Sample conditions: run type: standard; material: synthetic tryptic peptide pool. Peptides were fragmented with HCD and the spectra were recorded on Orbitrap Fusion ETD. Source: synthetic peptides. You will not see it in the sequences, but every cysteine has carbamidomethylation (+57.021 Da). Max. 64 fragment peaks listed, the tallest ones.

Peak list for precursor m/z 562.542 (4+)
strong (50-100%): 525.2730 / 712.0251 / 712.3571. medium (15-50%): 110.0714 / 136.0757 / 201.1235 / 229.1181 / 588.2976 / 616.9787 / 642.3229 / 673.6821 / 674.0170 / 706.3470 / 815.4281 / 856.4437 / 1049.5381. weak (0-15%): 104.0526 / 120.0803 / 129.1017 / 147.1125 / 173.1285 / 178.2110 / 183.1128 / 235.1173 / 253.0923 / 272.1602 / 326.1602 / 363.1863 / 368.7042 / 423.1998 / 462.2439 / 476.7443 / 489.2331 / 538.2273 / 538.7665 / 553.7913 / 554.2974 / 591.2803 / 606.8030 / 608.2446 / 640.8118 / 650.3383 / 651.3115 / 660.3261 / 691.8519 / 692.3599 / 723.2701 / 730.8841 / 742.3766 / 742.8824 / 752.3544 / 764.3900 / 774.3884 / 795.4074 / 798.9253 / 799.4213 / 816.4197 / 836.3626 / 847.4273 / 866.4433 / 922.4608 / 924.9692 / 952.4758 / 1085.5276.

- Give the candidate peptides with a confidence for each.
  LDAVHDITVAYPHNIPQSEK, probability 99%

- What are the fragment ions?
  712.3571 is y19+++ M+1; 712.0251 is y19+++; 525.2730 is y9++; 616.9787 is y16+++; 588.2976 is y5; 674.0170 is y18+++ M+1; 1049.5381 is y9; 201.1235 is a2; 229.1181 is b2; 136.0757 is Y immonium; 642.3229 is y11++; 673.6821 is y18+++; 815.4281 is y7; 110.0714 is H immonium; 856.4437 is y15++; 742.8824 is y13++ M+1; 651.3115 is b6; 476.7443 is y8++; 742.3766 is y13++; 423.1998 is int(DAVH); 924.9692 is y16++; 147.1125 is y1; 847.4273 is b8-H2O; 692.3599 is y12++ M+1; 606.8030 is y10++; 952.4758 is y8; 816.4197 is y7 M+1; 691.8519 is y12++; 129.1017 is y1-H2O; 235.1173 is int(PH); 799.4213 is y14++ M+1; 764.3900 is b7; 253.0923 is int(HD); 363.1863 is y3; 798.9253 is y14++; 326.1602 is b6++; 272.1602 is a3; 462.2439 is int(PHNI)

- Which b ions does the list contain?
  b2, b6 and b7.

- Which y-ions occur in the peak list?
  y1, y3, y5, y7, y8, y9, y10, y11, y12, y13, y14, y15, y16, y18 and y19.